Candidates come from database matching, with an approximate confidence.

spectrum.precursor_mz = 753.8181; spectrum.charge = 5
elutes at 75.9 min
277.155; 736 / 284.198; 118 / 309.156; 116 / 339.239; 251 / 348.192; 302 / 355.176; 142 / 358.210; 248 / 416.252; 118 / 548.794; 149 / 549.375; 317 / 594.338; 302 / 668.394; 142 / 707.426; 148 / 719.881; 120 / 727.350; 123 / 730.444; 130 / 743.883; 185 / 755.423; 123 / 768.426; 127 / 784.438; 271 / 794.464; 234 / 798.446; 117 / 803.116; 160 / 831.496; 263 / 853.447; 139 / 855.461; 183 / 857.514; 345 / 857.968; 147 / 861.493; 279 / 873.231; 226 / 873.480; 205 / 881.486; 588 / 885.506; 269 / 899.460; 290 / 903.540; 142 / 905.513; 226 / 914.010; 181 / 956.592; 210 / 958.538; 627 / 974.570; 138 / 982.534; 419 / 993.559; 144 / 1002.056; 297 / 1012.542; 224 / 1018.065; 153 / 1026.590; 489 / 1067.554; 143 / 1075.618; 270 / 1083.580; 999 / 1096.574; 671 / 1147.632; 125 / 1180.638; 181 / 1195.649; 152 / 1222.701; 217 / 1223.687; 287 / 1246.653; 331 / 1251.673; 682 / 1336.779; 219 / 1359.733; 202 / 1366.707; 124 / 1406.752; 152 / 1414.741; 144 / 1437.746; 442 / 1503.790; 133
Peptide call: LYALDVRVNSLDPAWPIKPLPPNVNTSSIHVNPK, 0.90
Modifications: none
Theoretical neutral mass: 3764.0414 Da
Explained intensity: 38%
Protein: Pre-mRNA cleavage complex 2 protein Pcf11 (PCF11, O94913)
Residues: 131-164
Protein's organism: Homo sapiens
Precursor neutral mass: 3764.054 Da
Order not fixed by the main ion series: L1-Y2, L4-D12, P13-W15, P16-L20, P22-N23, H30-V31, N32-K34
Peak annotations:
358.21  y_3+ +NPK
594.34  y_5+ +HV
707.43  y_6+ +I
794.46  y_7+ +S
881.49  y_8+ +S
982.53  y_9+ +T
1096.57  y_10+ +N
548.79  y_10++
1195.65  y_11+ +V
1406.75  y_13+ +PN
1503.79  y_14+ +P
1026.59  y_19++
277.16  b_2+ +LY
348.19  b_3+ +A
1359.73  b_12+
743.88  y_14-NH3++
719.88  b_13-H2O++
1018.07  b_18-NH3++
309.16  int. PPN
339.24  int. PIK
355.18  int. PAW
549.38  int. PIKPL

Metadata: Organism: Homo sapiens. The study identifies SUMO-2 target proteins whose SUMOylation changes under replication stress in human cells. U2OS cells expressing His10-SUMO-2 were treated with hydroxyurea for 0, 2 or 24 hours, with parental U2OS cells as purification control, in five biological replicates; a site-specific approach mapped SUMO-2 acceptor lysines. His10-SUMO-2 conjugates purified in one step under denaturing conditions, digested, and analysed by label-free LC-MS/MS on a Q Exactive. The sample: strain: U2OS; treatment: untreated; time: 0 h; extract: His10-SUMO-2 conjugate purification (denaturing). Proteins were subjected to digestion with trypsin. Ion dissociation was performed by HCD.